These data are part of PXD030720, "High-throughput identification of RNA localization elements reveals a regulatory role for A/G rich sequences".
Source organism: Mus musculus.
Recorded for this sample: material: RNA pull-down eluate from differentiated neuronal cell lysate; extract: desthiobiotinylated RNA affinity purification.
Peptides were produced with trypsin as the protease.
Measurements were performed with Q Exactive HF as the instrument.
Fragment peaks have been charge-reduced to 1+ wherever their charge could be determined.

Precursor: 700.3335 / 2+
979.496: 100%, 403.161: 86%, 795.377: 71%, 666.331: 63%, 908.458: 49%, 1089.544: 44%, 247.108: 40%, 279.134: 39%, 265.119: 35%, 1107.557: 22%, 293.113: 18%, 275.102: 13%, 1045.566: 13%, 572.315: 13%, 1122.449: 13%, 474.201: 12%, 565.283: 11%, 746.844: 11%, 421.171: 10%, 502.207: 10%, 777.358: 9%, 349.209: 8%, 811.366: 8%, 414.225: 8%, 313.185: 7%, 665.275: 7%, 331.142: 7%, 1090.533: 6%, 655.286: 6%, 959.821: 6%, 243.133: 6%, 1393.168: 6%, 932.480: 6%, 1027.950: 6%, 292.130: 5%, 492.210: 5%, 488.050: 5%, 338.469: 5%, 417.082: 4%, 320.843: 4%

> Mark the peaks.
243.133 internal-LE, 265.119 a(2), 275.102 b(2)-H2O, 292.130 internal-YQ, 293.113 b(2), 313.185 internal-QAL, 349.209 y(3), 403.161 b(3)-H2O, 421.171 b(3), 474.201 b(4)-H2O, 492.210 b(4), 565.283 y(5), 666.331 y(6), 777.358 y(7)-H2O, 795.377 y(7), 908.458 y(8), 979.496 y(9), 1089.544 y(10)-H2O, 1090.533 y(10)-NH3, 1107.557 y(10)

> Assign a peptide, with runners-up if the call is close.
1. EYQALETSETTK, probability 99%

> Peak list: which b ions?
b2, b3 and b4.